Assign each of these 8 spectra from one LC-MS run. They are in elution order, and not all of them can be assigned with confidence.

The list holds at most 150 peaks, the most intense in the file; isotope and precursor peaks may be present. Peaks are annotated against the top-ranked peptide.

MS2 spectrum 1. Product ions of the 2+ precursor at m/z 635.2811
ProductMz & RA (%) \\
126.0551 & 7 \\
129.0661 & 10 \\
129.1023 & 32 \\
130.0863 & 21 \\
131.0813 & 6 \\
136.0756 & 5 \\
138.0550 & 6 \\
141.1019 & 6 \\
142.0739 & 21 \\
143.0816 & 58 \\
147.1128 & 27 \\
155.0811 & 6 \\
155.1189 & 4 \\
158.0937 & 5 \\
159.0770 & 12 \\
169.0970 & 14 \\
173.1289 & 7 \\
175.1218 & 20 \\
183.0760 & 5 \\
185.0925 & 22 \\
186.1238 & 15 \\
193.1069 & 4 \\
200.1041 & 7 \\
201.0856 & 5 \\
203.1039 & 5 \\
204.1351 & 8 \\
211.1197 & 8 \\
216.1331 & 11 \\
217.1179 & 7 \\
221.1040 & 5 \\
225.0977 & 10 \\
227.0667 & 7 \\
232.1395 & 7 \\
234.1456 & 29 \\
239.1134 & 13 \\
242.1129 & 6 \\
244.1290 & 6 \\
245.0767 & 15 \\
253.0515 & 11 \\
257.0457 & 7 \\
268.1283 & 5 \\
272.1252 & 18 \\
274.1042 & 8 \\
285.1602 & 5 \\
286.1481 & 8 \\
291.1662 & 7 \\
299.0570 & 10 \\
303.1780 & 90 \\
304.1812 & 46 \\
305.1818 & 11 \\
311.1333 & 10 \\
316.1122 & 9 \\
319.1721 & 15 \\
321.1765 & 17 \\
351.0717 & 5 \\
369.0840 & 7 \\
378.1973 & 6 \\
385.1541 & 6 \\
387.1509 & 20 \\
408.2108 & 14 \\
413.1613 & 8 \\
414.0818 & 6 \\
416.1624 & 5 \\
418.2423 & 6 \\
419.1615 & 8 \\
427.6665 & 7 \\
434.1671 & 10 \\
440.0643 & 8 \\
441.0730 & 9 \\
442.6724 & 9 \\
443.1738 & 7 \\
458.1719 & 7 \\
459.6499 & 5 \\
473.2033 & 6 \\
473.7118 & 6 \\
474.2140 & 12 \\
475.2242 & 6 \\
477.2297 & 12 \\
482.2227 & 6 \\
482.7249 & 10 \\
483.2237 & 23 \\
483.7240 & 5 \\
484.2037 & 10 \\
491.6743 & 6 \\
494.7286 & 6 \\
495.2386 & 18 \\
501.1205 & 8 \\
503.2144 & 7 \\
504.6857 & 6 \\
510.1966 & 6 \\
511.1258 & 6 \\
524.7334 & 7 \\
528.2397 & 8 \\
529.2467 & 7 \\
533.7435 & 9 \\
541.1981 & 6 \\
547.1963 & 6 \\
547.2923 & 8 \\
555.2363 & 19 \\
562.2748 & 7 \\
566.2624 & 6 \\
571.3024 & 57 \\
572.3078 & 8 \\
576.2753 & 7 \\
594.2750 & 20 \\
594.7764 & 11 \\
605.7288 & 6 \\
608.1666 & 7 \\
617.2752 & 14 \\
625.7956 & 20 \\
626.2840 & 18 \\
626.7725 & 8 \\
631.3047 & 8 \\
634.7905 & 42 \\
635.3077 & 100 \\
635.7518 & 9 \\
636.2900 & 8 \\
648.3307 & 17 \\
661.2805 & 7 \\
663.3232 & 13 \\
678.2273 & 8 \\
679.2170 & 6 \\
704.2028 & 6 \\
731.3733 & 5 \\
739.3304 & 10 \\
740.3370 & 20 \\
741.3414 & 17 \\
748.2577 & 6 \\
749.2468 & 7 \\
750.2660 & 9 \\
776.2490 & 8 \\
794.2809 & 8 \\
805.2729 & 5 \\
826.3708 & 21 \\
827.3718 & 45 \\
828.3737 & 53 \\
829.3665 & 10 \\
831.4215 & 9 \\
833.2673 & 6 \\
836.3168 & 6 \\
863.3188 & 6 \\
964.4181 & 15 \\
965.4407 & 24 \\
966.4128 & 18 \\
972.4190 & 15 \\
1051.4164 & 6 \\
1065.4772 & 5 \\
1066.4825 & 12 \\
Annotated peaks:
y1: 175.1218
y2: 232.1395
y3: 319.1721
y4: 418.2423
y5: 547.2923
y6: 648.3307
b2: 200.1041
y1-NH3: 158.0937
y6-NH3: 631.3047
y7-CH4SO: 731.3733
b2-NH3: 183.0760
b3-NH3: 311.1333
b4-NH3: 458.1719
p-H2O^2: 626.2840
p-NH3^2: 626.7725
ID: QAQM[+15.9949]M[+15.9949]TEVSGR
Confidence in the match: 0.90
Also possible: none
PTMs: oxidation on M4 and oxidation on M5
Precursor mass error: -1.0 ppm
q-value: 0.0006
Looks chimeric with: TTTHSYTGDQR [z=2] - b2 203.1039, y2 303.1780, y4 475.2242, b5 528.2397, y5 576.2753, y7 826.3708

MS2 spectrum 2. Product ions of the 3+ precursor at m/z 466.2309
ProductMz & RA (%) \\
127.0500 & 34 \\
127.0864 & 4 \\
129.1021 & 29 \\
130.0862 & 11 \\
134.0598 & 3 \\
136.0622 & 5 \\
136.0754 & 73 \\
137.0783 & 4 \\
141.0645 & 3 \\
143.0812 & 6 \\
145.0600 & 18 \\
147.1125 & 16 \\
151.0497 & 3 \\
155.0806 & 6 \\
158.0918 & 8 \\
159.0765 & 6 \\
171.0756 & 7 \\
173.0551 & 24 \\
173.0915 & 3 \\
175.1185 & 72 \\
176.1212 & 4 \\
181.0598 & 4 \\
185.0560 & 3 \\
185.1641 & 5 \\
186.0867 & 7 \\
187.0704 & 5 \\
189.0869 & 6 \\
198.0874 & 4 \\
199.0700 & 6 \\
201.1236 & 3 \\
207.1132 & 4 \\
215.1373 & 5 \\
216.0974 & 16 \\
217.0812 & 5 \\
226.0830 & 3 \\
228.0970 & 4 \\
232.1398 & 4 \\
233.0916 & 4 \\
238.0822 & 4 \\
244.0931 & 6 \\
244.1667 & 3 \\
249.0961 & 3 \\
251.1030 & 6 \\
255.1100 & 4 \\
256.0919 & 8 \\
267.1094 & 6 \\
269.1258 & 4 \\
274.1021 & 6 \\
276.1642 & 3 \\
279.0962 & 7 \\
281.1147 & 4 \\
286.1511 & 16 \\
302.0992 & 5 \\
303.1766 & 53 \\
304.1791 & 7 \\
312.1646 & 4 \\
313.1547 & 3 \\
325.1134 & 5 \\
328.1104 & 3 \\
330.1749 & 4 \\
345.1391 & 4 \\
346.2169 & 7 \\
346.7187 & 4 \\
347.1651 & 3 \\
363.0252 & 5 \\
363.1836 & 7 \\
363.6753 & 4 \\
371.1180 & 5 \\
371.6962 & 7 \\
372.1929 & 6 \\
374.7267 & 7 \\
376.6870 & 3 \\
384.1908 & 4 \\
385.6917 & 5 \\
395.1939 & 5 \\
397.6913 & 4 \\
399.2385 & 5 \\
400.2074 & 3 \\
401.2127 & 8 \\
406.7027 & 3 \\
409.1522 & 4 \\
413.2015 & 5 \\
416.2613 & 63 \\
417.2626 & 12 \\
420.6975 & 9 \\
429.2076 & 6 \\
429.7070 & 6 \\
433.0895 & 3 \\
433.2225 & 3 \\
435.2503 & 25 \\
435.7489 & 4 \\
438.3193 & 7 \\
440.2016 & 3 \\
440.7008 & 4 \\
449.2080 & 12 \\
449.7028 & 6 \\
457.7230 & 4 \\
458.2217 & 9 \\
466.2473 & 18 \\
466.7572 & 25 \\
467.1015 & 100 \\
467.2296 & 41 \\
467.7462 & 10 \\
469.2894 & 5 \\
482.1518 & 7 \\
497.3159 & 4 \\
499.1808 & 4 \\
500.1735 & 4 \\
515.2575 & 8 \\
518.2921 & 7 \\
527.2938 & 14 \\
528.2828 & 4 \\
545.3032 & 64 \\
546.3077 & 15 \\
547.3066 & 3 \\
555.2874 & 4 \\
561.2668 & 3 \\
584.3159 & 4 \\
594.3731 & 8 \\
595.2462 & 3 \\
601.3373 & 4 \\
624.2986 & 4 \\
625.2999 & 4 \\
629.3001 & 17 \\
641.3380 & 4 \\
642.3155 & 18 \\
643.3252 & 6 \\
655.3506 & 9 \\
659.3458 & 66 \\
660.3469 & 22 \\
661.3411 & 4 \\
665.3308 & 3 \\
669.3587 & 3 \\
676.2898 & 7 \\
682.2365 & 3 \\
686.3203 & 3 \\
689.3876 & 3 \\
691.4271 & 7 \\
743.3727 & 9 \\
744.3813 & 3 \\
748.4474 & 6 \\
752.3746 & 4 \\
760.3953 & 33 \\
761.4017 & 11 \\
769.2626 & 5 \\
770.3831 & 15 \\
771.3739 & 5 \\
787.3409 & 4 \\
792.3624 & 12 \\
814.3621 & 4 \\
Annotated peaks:
y1: 175.1185
y2: 276.1642
y4: 518.2921
y5: 665.3308
y6: 752.3746
y6^2: 376.6870
b8^2: 440.2016
b10^2: 561.2668
y1-NH3: 158.0918
y1+i: 176.1212
ID: KTEQGTSM[+15.9949]ELTR
Confidence in the match: 0.75
Also possible: other 0.25

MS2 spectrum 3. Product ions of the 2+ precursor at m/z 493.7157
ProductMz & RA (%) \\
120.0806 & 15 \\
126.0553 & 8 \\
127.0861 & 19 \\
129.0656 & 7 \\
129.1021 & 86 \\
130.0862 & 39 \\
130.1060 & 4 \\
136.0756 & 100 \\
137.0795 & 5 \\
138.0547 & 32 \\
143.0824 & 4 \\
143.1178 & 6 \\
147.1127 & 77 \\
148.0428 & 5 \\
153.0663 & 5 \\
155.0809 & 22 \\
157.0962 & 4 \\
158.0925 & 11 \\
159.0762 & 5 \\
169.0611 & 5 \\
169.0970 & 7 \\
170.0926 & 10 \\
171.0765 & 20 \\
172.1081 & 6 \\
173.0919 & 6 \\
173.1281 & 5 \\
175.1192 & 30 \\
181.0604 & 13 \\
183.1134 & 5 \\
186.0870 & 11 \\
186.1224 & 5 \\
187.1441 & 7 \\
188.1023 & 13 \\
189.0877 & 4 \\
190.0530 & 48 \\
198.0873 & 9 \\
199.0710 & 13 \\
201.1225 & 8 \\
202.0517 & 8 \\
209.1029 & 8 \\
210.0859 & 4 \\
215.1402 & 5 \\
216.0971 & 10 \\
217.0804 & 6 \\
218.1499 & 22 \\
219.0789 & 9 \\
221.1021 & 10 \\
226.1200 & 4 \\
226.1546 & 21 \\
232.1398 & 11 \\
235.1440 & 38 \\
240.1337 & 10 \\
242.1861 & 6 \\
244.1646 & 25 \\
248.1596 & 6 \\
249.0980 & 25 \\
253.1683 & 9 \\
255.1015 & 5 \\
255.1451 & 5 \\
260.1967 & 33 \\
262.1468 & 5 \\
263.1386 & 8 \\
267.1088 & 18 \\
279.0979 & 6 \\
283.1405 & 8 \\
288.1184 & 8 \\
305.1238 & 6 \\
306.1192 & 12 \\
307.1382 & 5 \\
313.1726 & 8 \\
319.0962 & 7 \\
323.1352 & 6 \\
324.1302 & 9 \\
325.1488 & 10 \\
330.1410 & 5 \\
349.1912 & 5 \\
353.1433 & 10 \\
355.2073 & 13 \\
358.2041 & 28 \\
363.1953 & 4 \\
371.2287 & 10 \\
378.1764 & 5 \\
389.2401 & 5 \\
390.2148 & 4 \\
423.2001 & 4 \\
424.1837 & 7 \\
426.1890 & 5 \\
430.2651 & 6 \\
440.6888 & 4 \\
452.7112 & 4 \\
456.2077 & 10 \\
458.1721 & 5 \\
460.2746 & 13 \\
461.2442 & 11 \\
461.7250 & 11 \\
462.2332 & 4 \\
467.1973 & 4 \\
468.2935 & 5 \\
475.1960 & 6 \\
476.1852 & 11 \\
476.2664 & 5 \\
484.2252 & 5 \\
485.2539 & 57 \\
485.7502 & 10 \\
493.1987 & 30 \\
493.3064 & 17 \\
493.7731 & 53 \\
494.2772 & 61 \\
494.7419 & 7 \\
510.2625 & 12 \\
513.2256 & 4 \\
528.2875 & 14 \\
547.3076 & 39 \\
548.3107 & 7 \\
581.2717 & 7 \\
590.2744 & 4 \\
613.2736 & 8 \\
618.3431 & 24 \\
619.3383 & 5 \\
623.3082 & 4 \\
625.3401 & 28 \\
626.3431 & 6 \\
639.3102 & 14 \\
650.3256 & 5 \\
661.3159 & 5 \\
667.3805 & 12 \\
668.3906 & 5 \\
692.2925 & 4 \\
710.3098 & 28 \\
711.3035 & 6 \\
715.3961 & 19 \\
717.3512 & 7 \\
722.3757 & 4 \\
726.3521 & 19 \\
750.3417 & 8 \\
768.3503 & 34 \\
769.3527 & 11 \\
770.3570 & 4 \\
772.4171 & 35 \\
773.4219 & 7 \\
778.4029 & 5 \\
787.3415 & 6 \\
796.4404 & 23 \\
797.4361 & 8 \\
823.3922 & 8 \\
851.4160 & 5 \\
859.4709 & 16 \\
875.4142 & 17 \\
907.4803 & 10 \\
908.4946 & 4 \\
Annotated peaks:
y1: 175.1192
y2: 262.1468
y3: 363.1953
y4: 510.2625
y5: 639.3102
y6: 768.3503
b2: 219.0789
y1-NH3: 158.0925
y6-H2O: 750.3417
b2-CH4SO: 155.0809
imm. F: 120.0806
y6+i: 769.3527
y6+2i: 770.3570
ID: AM[+15.9949]EEFTSR
Confidence in the match: 0.90
Also possible: none
PTMs: oxidation on M2
Precursor mass error: -0.7 ppm
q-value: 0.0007

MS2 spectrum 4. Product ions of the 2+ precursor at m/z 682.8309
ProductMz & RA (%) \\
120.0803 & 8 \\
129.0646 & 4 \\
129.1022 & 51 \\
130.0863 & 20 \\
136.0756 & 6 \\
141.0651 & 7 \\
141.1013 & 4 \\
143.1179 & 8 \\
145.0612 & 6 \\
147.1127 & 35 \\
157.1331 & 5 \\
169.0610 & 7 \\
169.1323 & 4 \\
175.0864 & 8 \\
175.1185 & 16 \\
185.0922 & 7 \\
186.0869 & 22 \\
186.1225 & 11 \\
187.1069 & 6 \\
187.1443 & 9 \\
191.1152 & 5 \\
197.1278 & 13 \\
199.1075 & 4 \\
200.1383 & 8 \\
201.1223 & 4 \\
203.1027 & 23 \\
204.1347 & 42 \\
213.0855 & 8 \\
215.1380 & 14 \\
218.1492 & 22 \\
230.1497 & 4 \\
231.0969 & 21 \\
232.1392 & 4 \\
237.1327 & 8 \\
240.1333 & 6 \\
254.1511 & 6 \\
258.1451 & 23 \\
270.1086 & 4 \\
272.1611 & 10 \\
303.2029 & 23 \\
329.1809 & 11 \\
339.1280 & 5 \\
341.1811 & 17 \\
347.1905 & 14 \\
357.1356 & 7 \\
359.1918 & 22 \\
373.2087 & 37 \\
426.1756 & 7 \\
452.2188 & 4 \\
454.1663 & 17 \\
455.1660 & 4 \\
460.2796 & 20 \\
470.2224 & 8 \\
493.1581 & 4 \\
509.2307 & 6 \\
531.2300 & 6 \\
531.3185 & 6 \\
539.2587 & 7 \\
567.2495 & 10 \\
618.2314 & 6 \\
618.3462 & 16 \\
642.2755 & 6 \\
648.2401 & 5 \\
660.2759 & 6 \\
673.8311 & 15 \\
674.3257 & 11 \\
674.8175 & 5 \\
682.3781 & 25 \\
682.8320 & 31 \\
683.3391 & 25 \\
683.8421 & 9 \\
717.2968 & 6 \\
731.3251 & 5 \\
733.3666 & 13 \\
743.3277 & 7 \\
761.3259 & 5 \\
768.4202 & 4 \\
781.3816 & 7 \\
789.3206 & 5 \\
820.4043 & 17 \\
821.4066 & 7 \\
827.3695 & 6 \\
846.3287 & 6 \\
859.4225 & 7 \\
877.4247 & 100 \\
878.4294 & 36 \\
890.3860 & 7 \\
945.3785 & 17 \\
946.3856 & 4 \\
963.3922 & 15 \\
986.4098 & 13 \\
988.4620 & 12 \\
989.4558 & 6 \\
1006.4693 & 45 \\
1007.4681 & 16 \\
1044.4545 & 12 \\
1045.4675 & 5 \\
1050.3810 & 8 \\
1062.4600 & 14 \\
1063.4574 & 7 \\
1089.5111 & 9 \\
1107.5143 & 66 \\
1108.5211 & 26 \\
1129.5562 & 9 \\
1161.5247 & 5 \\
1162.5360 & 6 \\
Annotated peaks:
y1: 147.1127
y2: 218.1492
y3: 347.1905
y4: 460.2796
y5: 531.3185
y6: 618.3462
y7: 733.3666
y8: 820.4043
y9: 877.4247
y10: 1006.4693
y11: 1107.5143
b2: 145.0612
b3: 258.1451
b4: 359.1918
y1-H2O: 129.1022
y1-NH3: 130.0863
y2-H2O: 200.1383
y2-NH3: 201.1223
y3-H2O: 329.1809
y9-H2O: 859.4225
y10-H2O: 988.4620
y11-H2O: 1089.5111
b3-H2O: 240.1333
b4-H2O: 341.1811
b5-H2O: 470.2224
a3: 230.1497
p-H2O^2: 673.8311
p^2: 682.8320
IT-CO internal: 187.1443
IT-H2O internal: 197.1278
TE-CO internal: 203.1027
TE-H2O internal: 213.0855
IT internal: 215.1380
TE internal: 231.0969
GIT-H2O internal: 254.1511
GIT internal: 272.1611
p^2+i: 683.3391
p^2+2i: 683.8421
y8+i: 821.4066
y9+i: 878.4294
y10+i: 1007.4681
y11+i: 1108.5211
ID: SGITEGSDSALEAK
Confidence in the match: 0.99
Also possible: none
PTMs: none
Precursor mass error: +0.4 ppm
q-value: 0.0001

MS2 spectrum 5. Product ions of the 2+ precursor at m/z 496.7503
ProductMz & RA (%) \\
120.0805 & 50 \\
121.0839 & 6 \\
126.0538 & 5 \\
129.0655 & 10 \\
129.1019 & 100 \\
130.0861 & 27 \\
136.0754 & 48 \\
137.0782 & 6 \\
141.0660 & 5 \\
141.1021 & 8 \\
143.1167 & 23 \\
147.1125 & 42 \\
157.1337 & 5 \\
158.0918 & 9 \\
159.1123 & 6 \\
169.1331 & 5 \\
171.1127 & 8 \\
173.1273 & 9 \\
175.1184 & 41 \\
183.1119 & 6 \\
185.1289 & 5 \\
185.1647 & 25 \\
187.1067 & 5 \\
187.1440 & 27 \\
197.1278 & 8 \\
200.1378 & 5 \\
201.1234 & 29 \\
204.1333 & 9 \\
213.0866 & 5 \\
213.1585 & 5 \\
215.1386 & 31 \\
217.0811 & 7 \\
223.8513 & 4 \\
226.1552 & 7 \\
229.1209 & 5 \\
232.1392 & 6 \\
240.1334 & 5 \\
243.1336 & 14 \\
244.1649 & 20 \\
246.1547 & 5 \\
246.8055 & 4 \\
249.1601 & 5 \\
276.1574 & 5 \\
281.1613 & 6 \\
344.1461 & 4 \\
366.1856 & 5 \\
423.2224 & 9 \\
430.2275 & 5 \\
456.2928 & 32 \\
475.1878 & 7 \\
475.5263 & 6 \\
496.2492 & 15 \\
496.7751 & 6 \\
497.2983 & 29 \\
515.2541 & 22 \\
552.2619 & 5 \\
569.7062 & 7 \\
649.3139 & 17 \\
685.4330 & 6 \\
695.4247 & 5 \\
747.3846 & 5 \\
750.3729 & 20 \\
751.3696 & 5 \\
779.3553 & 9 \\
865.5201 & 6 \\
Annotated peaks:
y1: 147.1125
y2: 276.1574
y3: 423.2224
y4: 552.2619
y5: 649.3139
y6: 750.3729
b2: 243.1336
y1-H2O: 129.1019
y1-NH3: 130.0861
a2: 215.1386
imm. F: 120.0805
imm. F+i: 121.0839
y6+i: 751.3696
ID: LETPEFEK
Confidence in the match: 0.99
Also possible: none
PTMs: none
Precursor mass error: -0.2 ppm
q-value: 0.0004

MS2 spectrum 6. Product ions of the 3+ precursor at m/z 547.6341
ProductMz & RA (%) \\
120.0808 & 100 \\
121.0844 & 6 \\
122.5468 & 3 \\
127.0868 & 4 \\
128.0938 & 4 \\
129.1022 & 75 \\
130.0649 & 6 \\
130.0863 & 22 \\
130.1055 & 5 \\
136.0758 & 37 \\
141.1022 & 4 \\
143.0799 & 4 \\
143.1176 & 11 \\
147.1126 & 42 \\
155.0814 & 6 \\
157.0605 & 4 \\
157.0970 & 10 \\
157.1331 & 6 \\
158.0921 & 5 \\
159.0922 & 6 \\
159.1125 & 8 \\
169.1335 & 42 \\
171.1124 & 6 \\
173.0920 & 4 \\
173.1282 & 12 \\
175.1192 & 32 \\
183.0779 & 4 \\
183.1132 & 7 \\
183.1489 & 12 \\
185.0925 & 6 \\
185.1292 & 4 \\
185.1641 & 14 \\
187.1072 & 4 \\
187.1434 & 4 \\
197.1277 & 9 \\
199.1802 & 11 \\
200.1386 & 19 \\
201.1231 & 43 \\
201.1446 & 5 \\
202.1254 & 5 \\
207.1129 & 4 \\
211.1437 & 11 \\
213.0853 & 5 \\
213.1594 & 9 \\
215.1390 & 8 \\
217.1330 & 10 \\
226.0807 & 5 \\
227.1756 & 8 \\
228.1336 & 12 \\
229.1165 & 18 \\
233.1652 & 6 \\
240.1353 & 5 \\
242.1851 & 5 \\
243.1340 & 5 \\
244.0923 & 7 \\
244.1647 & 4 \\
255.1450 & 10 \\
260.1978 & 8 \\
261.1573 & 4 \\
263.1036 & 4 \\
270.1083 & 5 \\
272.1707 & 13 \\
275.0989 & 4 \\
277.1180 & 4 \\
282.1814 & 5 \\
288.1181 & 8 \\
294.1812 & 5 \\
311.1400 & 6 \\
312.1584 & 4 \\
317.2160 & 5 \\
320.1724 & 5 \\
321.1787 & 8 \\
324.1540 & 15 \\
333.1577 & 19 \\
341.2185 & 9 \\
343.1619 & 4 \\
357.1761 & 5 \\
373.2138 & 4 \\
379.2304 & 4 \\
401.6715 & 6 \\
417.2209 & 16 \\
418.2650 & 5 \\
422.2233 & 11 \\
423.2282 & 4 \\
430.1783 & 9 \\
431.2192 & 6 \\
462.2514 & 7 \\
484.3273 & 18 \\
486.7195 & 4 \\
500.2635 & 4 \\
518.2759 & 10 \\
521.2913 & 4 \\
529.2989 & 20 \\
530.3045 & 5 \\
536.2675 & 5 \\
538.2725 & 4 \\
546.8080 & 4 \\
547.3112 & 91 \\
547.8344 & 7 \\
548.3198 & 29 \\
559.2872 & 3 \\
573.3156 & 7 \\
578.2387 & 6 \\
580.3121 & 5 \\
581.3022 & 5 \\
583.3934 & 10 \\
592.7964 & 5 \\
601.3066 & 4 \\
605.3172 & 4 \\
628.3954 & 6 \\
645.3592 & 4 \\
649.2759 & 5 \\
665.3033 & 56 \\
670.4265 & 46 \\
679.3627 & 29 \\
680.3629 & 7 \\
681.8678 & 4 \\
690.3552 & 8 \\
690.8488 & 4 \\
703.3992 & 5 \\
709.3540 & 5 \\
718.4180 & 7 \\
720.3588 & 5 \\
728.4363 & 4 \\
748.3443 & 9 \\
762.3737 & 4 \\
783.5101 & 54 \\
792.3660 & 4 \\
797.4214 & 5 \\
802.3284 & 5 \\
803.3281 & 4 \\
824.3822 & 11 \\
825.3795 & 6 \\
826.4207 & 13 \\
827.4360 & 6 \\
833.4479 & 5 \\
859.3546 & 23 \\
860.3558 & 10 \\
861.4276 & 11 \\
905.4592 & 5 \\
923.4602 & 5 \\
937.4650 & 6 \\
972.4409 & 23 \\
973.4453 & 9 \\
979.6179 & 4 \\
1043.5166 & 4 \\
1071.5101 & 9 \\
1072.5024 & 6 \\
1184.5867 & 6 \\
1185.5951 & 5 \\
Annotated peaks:
y1: 147.1126
y3: 321.1787
y4: 422.2233
y5: 521.2913
y7: 679.3627
y8: 826.4207
y9^2: 462.2514
b2: 242.1851
b6: 718.4180
y1-H2O: 129.1022
y1-NH3: 130.0863
y6-NH3: 605.3172
y9-H2O: 905.4592
imm. F: 120.0808
imm. F+i: 121.0844
y1-H2O+i: 130.1055
y4+i: 423.2282
y7+i: 680.3629
ID: LKEIFSPFGTVTSSK
Confidence in the match: 0.98
Also possible: none
PTMs: none
Precursor mass error: -1.0 ppm
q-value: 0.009

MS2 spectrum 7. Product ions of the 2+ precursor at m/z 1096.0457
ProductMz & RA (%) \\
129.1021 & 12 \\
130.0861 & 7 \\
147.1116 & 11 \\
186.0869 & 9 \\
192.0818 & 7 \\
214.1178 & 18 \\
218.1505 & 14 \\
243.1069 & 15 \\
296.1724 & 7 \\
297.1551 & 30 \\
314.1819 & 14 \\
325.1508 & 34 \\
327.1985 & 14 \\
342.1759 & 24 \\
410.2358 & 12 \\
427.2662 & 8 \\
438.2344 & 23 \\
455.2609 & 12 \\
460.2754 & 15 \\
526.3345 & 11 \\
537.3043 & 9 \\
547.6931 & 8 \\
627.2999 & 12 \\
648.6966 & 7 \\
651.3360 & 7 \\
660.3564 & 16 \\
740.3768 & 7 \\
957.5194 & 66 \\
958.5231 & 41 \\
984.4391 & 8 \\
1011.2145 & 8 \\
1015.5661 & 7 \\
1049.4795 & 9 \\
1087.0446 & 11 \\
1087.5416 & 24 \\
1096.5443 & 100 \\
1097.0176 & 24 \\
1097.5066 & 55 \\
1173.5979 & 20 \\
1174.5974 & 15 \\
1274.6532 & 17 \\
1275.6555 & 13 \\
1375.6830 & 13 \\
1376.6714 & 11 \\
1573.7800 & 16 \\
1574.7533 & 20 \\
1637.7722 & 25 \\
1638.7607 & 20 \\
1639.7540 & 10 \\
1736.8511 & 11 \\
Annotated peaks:
y1: 147.1116
y2: 218.1505
y4: 460.2754
y6: 660.3564
y9: 957.5194
y11: 1173.5979
y12: 1274.6532
y13: 1375.6830
y15: 1637.7722
y16: 1736.8511
b2: 186.0869
b3: 243.1069
b4: 342.1759
b5: 455.2609
y1-H2O: 129.1021
y1-NH3: 130.0861
b4-NH3: 325.1508
b5-NH3: 438.2344
b6-NH3: 537.3043
b7-H2O: 651.3360
a4: 314.1819
a5: 427.2662
p-H2O^2: 1087.0446
p-NH3^2: 1087.5416
GGV internal: 214.1178
PSLAEE internal: 627.2999
y9+i: 958.5231
y11+i: 1174.5974
y12+i: 1275.6555
ID: QGGVLVDM[+15.9949]TTSEPSLAEEIAK
Confidence in the match: 0.99
Also possible: none
PTMs: oxidation on M8
Precursor mass error: +1.9 ppm
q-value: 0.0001

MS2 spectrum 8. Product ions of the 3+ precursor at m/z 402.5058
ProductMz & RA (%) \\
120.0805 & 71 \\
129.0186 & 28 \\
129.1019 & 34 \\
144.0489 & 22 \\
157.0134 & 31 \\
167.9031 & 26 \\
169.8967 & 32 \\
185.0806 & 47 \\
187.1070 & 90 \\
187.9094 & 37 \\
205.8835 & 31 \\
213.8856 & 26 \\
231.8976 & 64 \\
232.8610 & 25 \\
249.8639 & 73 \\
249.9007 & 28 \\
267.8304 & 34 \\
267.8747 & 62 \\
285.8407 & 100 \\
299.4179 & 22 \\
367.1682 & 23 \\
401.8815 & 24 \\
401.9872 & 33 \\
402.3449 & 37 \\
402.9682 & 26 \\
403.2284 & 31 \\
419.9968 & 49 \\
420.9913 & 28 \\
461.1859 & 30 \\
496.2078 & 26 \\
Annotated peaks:
y8^2: 461.1859
ID: NVAGEEDNDSR
Confidence in the match: 0.60
Also possible: other 0.40

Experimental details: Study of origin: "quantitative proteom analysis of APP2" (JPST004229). Organism of origin: Arabidopsis thaliana. The study examines how Rubisco large subunit (RbcL) in Arabidopsis is processed at its N-terminus by chloroplast aminopeptidases (MetAP1C, AMPP2) and the acetyltransferase GNAT7. It asks how disrupting this pathway affects Rubisco assembly, stimulation and stability. This dataset is a quantitative proteome analysis related to AMPP2. Digest: trypsin. Fragmentation was carried out by HCD, with Orbitrap Exploris 480 as the instrument.